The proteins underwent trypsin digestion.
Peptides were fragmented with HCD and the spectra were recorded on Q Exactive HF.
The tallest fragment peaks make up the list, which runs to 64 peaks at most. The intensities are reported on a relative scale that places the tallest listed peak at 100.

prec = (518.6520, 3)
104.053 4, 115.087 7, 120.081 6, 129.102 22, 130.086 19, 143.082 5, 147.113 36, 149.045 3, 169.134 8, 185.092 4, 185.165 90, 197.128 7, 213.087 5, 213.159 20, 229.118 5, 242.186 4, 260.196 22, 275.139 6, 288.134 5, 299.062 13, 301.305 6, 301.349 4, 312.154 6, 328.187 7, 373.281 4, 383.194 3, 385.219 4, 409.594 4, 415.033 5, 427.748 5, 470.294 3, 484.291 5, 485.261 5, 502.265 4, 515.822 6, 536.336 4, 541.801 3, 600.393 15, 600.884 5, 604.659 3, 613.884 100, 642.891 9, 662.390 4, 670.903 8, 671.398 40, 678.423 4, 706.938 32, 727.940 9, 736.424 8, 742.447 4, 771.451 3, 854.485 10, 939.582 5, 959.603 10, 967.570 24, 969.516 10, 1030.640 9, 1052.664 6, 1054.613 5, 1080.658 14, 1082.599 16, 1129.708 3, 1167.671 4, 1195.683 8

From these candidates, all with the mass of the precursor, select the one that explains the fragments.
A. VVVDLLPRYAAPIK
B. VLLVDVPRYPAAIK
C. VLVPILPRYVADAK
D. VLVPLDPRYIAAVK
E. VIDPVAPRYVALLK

E

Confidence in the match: very high
Annotated peaks: 129.102 [y1-H2O], 130.086 [y1-NH3], 147.113 [y1], 169.134 [int(PV-CO)], 185.092 [int(DP-CO)], 185.165 [a2], 197.128 [int(PV)], 213.087 [int(DP)], 213.159 [b2], 229.118 [int(ID)], 242.186 [y2-H2O], 260.196 [y2], 312.154 [int(DPV)], 328.187 [b3], 373.281 [y3], 383.194 [int(DPVA)], 409.594 [y11+++], 515.822 [y9++], 613.884 [y11++], 662.390 [y12-H2O++], 671.398 [y12++], 727.940 [y13++], 959.603 [y8], 1030.640 [y9], 1129.708 [y10]